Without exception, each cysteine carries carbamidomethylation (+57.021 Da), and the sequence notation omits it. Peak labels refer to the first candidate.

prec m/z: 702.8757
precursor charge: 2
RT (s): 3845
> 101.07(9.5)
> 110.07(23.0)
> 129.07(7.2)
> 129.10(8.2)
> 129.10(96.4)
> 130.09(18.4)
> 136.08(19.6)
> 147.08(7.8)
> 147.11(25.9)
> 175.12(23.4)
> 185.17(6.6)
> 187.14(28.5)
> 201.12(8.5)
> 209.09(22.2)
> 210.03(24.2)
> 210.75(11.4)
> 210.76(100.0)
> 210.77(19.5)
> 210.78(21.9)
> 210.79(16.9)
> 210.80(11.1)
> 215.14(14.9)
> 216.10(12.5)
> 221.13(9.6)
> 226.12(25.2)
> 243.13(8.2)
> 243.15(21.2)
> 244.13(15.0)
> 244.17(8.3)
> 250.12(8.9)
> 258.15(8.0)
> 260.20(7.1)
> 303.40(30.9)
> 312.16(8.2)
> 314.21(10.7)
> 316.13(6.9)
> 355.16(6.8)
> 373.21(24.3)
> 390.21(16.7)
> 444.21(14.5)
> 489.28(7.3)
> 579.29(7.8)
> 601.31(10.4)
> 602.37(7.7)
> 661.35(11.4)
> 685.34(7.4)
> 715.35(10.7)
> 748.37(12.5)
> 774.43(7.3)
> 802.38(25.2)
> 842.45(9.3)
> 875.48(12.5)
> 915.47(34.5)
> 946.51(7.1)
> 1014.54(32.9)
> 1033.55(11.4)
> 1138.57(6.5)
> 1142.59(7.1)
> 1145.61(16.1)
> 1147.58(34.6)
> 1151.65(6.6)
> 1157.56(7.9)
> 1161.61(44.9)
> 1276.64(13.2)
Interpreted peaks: imm Q 101.07; y_1 175.12; b_2-18 226.12; b_2 244.13; b_3-17 355.16; y_6 661.35; y_7 774.43; y_8 875.48; y_9 946.51; y_10 1033.55; y_11 1161.61; y_12 1276.64
Candidate: KDQSATIAVGQMR
Reliability: highly likely
PTMs: none; Monoisotopic mass: 1403.7191 Da; Mass error: +12.6 ppm; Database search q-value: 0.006; Protein match: Nitrilase and fragile histidine triad fusion protein NitFhit (NitFhit, O76464)
Another precursor seems to contribute: NKFVLSNPNTNR, 2+, precursor 702.37. Ions: b_2 243.15; b_3 390.21; b_4 489.28; y_5 601.31; b_5 602.37; y_6 715.35; y_7 802.38; y_8 915.47; b_9 1014.54

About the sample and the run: The sample derives from Drosophila melanogaster. Digestion of the proteins employed trypsin. Fragmentation: HCD.